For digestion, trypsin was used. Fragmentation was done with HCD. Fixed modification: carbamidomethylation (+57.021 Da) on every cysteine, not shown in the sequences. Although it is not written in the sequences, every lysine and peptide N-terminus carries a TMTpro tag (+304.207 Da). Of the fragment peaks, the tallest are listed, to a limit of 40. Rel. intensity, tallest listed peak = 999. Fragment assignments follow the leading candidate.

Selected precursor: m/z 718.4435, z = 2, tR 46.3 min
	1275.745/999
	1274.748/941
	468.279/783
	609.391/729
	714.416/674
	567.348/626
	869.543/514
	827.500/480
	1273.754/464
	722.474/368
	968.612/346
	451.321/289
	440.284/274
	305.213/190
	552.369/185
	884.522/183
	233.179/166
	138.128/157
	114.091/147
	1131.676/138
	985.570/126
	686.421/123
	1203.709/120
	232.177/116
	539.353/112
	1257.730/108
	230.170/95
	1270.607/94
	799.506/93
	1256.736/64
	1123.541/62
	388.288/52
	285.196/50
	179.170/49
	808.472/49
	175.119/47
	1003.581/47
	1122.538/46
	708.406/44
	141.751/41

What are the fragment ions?
305.213 (intact tag), 440.284 (a1), 451.321 (y1), 468.279 (b1), 539.353 (a2), 552.369 (y2), 567.348 (b2), 609.391 (y3), 686.421 (a3), 714.416 (b3), 722.474 (y4), 799.506 (a4), 827.500 (b4), 869.543 (y5), 884.522 (b5), 968.612 (y6), 985.570 (b6)

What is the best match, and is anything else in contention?
YVFLGTK
ID confidence: 99%

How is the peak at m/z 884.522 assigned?
Ion b5 is the peak at m/z 884.522: the first 5 residues (YVFLG), charge 1+.

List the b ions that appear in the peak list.
b1, b2, b3, b4, b5 and b6.

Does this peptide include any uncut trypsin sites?
No site was missed.

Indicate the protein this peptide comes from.
Meprin A subunit alpha (Mep1a, P28825), residues 402 to 408.